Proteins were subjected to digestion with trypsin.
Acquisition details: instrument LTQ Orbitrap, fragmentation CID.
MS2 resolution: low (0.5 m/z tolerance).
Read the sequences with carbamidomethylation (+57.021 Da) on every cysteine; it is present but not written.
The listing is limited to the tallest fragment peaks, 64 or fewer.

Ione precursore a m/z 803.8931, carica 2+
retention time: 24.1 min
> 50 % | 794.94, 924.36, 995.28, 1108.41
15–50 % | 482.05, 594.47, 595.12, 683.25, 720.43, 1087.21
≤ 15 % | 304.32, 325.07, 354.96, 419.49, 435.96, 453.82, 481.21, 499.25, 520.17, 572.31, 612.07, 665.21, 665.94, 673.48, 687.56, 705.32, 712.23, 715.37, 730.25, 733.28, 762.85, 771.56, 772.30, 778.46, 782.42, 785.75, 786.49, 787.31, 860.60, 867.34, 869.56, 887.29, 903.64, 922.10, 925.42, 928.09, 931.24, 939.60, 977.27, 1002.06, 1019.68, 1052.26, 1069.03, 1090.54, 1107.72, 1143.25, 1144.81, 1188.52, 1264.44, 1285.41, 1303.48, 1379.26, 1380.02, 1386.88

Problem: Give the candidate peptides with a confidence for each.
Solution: QVDGVIAGM[Oxidation]SITDER (confidence 99%)

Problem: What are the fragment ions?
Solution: 995.28: y9, 1108.41: y10, 924.36: y8, 794.94: precursor-H2O^2+, 595.12: b6-NH3, 482.05: b5-NH3, 1087.21: b11, 683.25: b7, 720.43: y6, 1285.41: b13-H2O, 453.82: y8-H2O^2+, 867.34: y7, 499.25: b5, 1264.44: y12, 887.29: b9, 612.07: b6, 520.17: y4, 925.42: y8 isotope, 665.21: b7-H2O, 1303.48: b13, 481.21: b5-H2O, 325.07: b3-H2O, 1090.54: y10-H2O, 977.27: y9-H2O, 1188.52: b12, 712.23: a8